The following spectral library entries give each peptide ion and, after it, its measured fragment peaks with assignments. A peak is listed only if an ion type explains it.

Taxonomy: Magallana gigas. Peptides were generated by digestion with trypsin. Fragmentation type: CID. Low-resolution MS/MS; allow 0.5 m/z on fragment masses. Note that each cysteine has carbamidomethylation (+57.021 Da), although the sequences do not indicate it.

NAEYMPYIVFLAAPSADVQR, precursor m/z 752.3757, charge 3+
517.3=426 y4;
609.3=905 b5;
615.1=1211 b10++;
657.5=324 y6-H2O;
671.6=2808 b11++;
675.5=332 y6;
707.2=6836 b12++;
742.5=4893 b13++;
772.5=10000 y7;
773.5=3269 y7 M+1;
791.1=415 b14++;
824.2=782 y15++;
843.6=2271 y8;
844.6=557 y8 M+1;
889.8=933 y16++;
914.7=1260 y9;
915.6=334 y9 M+1;
971.3=1086 y17++;
982.5=315 b8;
1035.7=667 y18++;
1483.7=413 b13;
1484.8=435 b13 M+1
Match confidence: 99%

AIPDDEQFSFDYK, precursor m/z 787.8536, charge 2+
696.0=10000 y11++;
778.8=569 prec-H2O++;
1390.6=212 y11;
1391.6=205 y11 M+1
Match confidence: 99%

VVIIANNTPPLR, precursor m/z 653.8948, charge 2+
425.3=570 b4;
482.3=8335 y4;
483.3=792 y4 M+1;
496.4=872 b5;
583.3=1097 y5;
644.7=10000 prec-H2O++;
697.4=590 y6;
724.5=1451 b7;
808.5=2307 b8-NH3;
811.5=1492 y7;
812.5=519 y7 M+1;
825.4=4741 b8;
826.5=1213 b8 M+1;
882.4=2275 y8;
995.5=1414 y9;
1115.6=636 b11-NH3;
1132.6=3267 b11;
1133.6=1447 b11 M+1
Match confidence: 99%